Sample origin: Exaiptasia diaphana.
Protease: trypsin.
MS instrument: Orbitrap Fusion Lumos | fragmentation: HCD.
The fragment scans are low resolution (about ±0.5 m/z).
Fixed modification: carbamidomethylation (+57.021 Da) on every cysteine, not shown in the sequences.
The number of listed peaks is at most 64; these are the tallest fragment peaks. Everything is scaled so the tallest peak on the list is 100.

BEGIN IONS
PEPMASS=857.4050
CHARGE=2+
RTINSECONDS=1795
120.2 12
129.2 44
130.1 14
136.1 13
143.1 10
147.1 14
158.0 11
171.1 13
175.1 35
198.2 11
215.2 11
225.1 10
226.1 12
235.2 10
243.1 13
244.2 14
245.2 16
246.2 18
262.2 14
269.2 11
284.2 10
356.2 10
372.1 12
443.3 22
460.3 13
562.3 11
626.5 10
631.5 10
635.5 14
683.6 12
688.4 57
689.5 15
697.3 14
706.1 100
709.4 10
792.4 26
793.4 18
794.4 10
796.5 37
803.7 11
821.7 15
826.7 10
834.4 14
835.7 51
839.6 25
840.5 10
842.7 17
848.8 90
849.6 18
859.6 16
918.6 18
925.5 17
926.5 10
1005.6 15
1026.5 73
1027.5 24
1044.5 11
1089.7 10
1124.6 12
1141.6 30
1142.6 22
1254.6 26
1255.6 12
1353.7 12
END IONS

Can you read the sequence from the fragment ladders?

Precursor m/z 857.4050 at 2+ works out to 1712.795 Da neutral mass.

y ladder, read from the C-terminal end, beginning with water plus a proton (19.018):
y1 175.1: +156.1 = R
y2 262.2: +87.1 = S
y ion 562.3: +300.1 = maybe H + Y, or N + W; order not shown
y ion 709.4: +147.1 = F
y ion 796.5: +87.1 = S
y ion 925.5: +129.0 = E
y ion 1026.5: +101.0 = T
y ion 1141.6: +115.1 = D
y ion 1254.6: +113.0 = L/I
Last y -> MH+ (whole peptide): 459.2 = a gap, not read here

b series (read from the N-terminus; start 1.007, a proton):
b ion 460.3: +459.3 = a gap, not read here
b ion 688.4: +228.1 = maybe D + L/I, or E + V, or M + P, or N + N; order not shown
b ion 918.6: +230.2 = maybe D + D, or E + T, or M + V; order not shown
b ion 1005.6: +87.0 = S
b ion 1353.7: +348.1 = a gap, not read here
(MH+ - H2O) less the final b ion: 342.1 = maybe R + W; order not shown

b 1353.7 plus y 562.3 differs from the neutral mass plus two protons by 201.2 = maybe N + S; order not shown
b 1353.7 plus y 262.2 differs from the neutral mass plus two protons by 98.9 = V

These singly charged ions give only part of the sequence: [459.3 Da]LDTESF[201.2 Da]VSR. L = Leu or Ile.

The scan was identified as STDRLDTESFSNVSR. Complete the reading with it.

STDR accounts for the 459.3 gap (calc. 459.208).
SN accounts for the 201.2 gap (calc. 201.075).
Total: 1712.797 Da calculated, 1712.795 Da from the precursor.

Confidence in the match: very strong
Assigned peaks: 120.2 -> immonium F, 171.1 -> b2-H2O, 175.1 -> y1, 244.2 -> y2-H2O, 245.2 -> y2-NH3, 262.2 -> y2, 443.3 -> b4-NH3, 460.3 -> b4, 562.3 -> y5, 688.4 -> b6, 689.5 -> b6 13C, 706.1 -> y12 2+, 709.4 -> y6, 796.5 -> y7, 848.8 -> precursor-H2O 2+, 918.6 -> b8, 925.5 -> y8, 926.5 -> y8 13C, 1005.6 -> b9, 1026.5 -> y9, 1027.5 -> y9 13C, 1124.6 -> a10 or y10-NH3, 1141.6 -> y10, 1142.6 -> y10 13C, 1254.6 -> y11, 1255.6 -> y11 13C, 1353.7 -> b12